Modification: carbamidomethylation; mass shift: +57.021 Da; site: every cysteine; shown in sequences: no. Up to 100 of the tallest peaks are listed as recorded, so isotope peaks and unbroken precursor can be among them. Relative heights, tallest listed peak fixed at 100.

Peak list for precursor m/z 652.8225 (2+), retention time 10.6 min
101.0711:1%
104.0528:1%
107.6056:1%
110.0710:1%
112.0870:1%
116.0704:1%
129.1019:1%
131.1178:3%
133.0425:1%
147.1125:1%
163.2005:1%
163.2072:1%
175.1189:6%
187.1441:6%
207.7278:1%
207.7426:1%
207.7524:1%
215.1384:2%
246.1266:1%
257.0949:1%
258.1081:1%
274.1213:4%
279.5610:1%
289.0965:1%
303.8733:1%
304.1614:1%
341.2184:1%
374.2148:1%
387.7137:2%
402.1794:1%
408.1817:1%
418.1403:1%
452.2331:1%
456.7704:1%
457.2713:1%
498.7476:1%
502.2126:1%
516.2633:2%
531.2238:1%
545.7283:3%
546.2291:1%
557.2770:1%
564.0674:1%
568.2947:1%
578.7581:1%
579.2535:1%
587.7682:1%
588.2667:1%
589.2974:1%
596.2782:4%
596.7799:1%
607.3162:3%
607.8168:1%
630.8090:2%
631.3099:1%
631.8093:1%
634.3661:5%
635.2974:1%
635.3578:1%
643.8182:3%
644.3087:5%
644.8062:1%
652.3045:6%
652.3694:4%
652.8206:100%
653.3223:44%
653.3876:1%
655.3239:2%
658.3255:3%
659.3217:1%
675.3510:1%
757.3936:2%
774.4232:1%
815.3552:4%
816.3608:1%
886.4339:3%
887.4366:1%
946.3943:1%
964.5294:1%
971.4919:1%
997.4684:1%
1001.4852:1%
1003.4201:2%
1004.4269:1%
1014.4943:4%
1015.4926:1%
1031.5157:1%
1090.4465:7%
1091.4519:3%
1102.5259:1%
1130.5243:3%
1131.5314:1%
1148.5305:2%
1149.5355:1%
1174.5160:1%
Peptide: LCQEVTNRER
Posterior probability: 99%
Modifications: only the fixed ones; Mass error: +0.1 ppm; Share of listed intensity explained: 72%; Backbone bonds with an ion: 7 of 9; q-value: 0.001; From protein: FYVE and coiled-coil domain-containing protein 1 (FYCO1, Q9BQS8); Protein positions: 1109-1118; Taxon: Homo sapiens; Measured neutral mass: 1303.630 Da; Stretches of unproven order: T6-R8
Ion assignments: 652.8206 = precursor++, 653.3223 = precursor++ isotope, 175.1189 = y1, 644.3087 = precursor-NH3++, 1014.4943 = y8-NH3, 596.2782 = y9++, 274.1213 = b2, 1130.5243 = b9, 658.3255 = y5-NH3, 643.8182 = precursor-H2O++, 886.4339 = y7-NH3, 757.3936 = y6-NH3, 516.2633 = y8++, 387.7137 = y6++, 1015.4926 = y8-NH3 isotope, 596.7799 = y9++ isotope, 402.1794 = b3, 101.0711 = immonium Q, 1031.5157 = y8, 1102.5259 = a9, 557.2770 = y4-NH3, 774.4232 = y6, 246.1266 = a2, 531.2238 = b4, 112.0870 = immonium R-NH3, 587.7682 = y9-NH3++, 1174.5160 = y9-NH3, 258.1081 = int(QE), 289.0965 = int(CQ), 1131.5314 = b9 isotope, 1001.4852 = b8, 588.2667 = y9-NH3++ isotope, 675.3510 = y5, 887.4366 = y7-NH3 isotope, 644.8062 = precursor-NH3++ isotope, 304.1614 = y2, 418.1403 = int(CQE), 452.2331 = y7++, 133.0425 = immonium C(cam)
Likely interfering peptide: TLSGMCSGHQAR [z=2] - 215.1384 = b2, 374.2148 = y3, 568.2947 = y5, 655.3239 = y6, 815.3552 = y7, 946.3943 = y8, 1003.4201 = y9, 1090.4465 = y10

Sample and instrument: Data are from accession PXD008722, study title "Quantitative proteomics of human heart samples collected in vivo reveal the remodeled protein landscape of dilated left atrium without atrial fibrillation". The sample was sourced from Homo sapiens. Sample conditions: material: right atrium biopsy; clinical group: mitral valve regurgitation; fraction: 3. The sample was digested using trypsin. The peptide ions were fragmented by HCD; the mass spectrometer was Q Exactive.